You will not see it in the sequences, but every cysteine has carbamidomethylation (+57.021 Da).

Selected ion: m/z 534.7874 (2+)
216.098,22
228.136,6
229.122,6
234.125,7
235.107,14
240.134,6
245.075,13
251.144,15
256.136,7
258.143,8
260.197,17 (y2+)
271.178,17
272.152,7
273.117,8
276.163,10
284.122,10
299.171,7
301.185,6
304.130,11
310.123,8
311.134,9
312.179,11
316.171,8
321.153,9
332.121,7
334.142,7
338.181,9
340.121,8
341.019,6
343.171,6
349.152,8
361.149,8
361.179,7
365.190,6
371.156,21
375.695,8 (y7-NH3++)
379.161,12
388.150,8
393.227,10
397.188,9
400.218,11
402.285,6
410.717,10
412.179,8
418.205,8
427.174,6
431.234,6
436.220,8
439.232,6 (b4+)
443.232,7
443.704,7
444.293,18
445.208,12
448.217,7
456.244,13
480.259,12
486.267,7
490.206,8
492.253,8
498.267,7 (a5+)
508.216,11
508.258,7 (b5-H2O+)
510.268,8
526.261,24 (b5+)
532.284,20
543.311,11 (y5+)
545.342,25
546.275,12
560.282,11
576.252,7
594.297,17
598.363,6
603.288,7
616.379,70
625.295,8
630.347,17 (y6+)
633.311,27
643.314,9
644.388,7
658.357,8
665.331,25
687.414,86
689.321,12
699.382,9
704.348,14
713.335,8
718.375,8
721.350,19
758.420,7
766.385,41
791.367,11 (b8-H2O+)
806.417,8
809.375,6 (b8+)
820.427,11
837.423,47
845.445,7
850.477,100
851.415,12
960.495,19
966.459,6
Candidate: TSLHSPADIK
Confidence: 0.25
Neutral mass: 1067.560 Da

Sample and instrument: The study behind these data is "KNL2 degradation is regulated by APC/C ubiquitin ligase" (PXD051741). The origin of the sample is Arabidopsis thaliana. Conditions of this sample: extract: IgG bead affinity purification, in-gel tryptic digest. Digestion: trypsin. MS instrument: maXis.